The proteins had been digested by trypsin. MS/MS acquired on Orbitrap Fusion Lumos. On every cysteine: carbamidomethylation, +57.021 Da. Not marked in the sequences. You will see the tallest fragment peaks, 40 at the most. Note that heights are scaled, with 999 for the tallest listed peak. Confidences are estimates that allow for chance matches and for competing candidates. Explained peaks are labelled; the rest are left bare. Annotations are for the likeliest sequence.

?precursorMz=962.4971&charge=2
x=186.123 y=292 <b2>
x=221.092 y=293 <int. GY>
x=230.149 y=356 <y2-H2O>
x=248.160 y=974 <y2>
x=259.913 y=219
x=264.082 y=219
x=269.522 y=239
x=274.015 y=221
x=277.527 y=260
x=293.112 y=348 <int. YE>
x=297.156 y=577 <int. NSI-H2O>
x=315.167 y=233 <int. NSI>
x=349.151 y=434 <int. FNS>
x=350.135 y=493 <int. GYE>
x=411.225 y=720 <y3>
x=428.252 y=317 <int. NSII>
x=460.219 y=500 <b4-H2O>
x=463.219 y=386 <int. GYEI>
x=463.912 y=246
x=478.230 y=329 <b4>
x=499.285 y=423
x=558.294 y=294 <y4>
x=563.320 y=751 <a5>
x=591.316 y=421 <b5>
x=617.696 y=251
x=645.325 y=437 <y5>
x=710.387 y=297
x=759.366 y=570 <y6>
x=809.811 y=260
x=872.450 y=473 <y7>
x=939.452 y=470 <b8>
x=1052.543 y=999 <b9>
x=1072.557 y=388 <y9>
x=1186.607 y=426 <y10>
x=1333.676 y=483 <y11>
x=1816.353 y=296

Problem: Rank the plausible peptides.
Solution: KGYEIFNSIINSFYTK
Certainty: firm, 98%
Runners-up: none close

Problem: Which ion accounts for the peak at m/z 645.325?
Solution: That peak, m/z 645.325, is y5: the last 5 residues (SFYTK), charge 1+.

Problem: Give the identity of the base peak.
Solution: m/z: 1052.543 | Ion: b9 | Description: the first 9 residues (KGYEIFNSI), charge 1+